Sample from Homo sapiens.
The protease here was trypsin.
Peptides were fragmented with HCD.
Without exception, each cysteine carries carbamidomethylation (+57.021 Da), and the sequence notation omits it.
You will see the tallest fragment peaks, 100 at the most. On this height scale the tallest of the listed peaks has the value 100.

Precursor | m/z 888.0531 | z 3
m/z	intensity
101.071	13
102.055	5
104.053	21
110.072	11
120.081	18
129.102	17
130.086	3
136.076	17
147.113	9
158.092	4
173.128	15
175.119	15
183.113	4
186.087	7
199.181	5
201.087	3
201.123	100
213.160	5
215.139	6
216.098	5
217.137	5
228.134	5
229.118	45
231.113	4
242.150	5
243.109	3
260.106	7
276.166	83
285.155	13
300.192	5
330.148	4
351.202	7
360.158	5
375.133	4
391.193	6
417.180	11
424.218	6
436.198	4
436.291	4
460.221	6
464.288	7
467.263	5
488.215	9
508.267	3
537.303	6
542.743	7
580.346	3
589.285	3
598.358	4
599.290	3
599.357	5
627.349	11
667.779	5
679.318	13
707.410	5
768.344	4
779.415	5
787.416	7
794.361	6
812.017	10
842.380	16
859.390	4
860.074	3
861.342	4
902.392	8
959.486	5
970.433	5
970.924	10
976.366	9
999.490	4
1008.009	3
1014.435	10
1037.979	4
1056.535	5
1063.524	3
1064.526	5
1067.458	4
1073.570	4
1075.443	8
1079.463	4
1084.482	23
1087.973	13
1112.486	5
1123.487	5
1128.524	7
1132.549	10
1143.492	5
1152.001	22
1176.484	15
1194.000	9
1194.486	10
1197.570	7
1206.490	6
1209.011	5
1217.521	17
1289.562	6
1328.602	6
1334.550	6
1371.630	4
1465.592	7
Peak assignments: 101.071 (imm(Q)); 102.055 (imm(E)); 104.053 (imm(M)); 110.072 (imm(H)); 120.081 (imm(F)); 136.076 (imm(Y)); 158.092 (y1-NH3); 175.119 (y1); 201.123 (a2); 228.134 (IN internal); 229.118 (b2); 243.109 (NQ internal); 260.106 (MQ internal); 276.166 (y2); 360.158 (b3); 391.193 (y3); 417.180 (b4); 460.221 (a5); 488.215 (b5); 542.743 (y8++); 599.290 (y9++); 667.779 (b12++); 679.318 (y5); 794.361 (y12++); 812.017 (y20+++); 842.380 (y6); 902.392 (y14++); 970.433 (y7); 970.924 (y15++); 1014.435 (y16++); 1067.458 (y8-NH3); 1075.443 (b10); 1079.463 (y17-NH3++); 1084.482 (y8); 1087.973 (y17++); 1123.487 (y18++); 1143.492 (y19-NH3++); 1152.001 (y19++); 1194.000 (b20++); 1197.570 (y9); 1206.490 (b11); 1209.011 (y20-NH3++); 1217.521 (y20++); 1328.602 (y10); 1334.550 (b12); 1465.592 (b13)
Putative peptide: DIMGAFSHSEMQMINQYCKDTR (0.99)
PTMs: only the fixed ones
Intensity explained: 66%
Source protein: Semaphorin-3C (SEMA3C, Q99985)
Species: Homo sapiens